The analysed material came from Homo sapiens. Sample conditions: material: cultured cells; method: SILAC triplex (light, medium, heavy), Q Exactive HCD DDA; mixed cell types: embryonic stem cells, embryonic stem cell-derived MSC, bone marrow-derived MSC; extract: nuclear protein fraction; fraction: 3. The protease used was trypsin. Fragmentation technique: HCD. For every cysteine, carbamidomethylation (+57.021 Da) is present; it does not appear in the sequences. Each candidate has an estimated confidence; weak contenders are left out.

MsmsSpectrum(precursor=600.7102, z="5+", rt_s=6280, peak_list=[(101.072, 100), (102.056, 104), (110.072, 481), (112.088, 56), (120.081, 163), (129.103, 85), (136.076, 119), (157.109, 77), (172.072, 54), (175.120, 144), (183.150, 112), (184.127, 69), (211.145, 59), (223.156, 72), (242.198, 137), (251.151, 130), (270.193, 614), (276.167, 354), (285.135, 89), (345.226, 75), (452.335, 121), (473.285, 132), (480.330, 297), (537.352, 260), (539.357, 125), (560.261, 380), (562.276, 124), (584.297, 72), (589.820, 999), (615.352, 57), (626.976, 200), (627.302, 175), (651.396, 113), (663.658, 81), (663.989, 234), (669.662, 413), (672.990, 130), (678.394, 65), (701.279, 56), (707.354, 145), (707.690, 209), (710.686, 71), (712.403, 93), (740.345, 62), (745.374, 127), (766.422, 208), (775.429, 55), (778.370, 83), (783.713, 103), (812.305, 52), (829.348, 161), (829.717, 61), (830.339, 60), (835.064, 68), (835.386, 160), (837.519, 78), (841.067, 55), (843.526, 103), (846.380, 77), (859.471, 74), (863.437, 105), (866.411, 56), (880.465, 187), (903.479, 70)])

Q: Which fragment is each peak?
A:
175.120: y1
276.167: y2
615.352: y5
712.403: y6
859.471: y7
589.820: y9(2+)
626.976: y15(3+)
669.662: y16(3+)
707.354: y17(3+)
745.374: y18(3+)
783.713: y19(3+)
270.193: b2
184.127: b3(2+)
480.330: b4
537.352: b5
651.396: b6
766.422: b7
880.465: b8
157.109: y1-H2O
863.437: b8-NH3
242.198: a2
452.335: a4
172.072: internal GN
183.150: internal IP-CO
211.145: internal IP
101.072: immonium Q
102.056: immonium E
112.088: immonium R-NH3
120.081: immonium F
136.076: immonium Y
707.690: y17(3+) 13C

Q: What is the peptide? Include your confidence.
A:
  RIPLGNDNIQQEGDRDYRFPPIETR: 0.99

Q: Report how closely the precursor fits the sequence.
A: The error is +4.6 ppm, given a calculated m/z of 600.7075.